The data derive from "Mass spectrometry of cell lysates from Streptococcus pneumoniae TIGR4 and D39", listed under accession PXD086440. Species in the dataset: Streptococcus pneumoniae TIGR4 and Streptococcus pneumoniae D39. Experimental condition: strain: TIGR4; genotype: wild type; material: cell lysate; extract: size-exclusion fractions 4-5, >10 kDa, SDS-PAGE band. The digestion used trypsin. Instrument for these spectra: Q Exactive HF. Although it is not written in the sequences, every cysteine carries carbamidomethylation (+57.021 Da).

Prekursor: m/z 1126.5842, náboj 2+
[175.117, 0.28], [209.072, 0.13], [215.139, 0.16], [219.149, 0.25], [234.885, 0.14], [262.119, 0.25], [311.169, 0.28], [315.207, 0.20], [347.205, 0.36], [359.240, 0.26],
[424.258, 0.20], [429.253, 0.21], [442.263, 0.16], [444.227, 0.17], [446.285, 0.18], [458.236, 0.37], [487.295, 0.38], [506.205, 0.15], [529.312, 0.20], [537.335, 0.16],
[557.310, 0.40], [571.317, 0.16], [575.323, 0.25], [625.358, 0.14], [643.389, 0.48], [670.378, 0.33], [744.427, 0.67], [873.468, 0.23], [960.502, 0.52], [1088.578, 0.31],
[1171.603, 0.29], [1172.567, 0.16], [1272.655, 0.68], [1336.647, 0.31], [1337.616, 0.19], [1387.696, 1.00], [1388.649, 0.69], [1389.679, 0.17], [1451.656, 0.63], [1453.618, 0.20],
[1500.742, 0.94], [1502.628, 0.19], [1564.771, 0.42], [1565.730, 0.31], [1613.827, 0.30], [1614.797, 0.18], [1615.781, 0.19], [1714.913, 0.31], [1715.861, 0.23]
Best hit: VFGGLTLLDTM[Oxidation]QSETGVQALR, very high
Molecular formula: C97H162N26O33S
Calculated monoisotopic mass: 2251.1518 Da
Explained intensity: 41%
Bond coverage: 12 of 20
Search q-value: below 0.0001
Organism: Streptococcus pneumoniae
Precursor neutral mass: 2251.154 Da
Order not shown by the fragments: V1-T6, T10-M11, G16-V17, A19-L20
Matched peaks:
y1 175.117
a2 219.149
int FGG 262.119
y3 359.240
y4 487.295
b6-18 557.310
b6 575.323
y6 643.389
b7-18 670.378
y7 744.427
y8 873.468
y9 960.502
y10 1088.578
y11-64 1171.603
y12 1336.647
y13 1451.656
y14 1564.771